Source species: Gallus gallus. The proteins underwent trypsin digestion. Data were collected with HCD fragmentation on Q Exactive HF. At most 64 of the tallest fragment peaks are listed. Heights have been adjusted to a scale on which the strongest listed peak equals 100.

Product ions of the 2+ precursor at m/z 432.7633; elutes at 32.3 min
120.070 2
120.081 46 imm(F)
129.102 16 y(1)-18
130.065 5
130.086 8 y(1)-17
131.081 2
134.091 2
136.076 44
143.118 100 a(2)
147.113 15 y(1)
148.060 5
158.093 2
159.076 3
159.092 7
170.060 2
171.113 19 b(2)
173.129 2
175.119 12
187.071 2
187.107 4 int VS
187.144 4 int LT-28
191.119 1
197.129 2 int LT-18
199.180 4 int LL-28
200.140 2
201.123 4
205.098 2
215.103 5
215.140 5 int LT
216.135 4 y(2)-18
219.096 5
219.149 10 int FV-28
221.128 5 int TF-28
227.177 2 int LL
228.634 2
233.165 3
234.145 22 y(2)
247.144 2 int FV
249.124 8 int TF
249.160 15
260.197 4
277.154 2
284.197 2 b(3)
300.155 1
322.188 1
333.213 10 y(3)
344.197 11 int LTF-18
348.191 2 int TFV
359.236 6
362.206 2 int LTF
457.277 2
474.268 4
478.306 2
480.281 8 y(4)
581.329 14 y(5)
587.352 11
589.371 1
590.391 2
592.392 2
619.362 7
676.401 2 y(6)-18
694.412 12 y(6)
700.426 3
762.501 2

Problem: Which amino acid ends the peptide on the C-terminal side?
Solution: Lysine, i.e. K.

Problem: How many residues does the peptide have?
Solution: 8 amino acid residues.

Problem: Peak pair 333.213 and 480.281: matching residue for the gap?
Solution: Between the peaks lies a gap of 147.068, matching phenylalanine (F), for which the residue mass is 147.068.

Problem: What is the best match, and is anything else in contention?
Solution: GLLTFVSK
Certainty: almost certain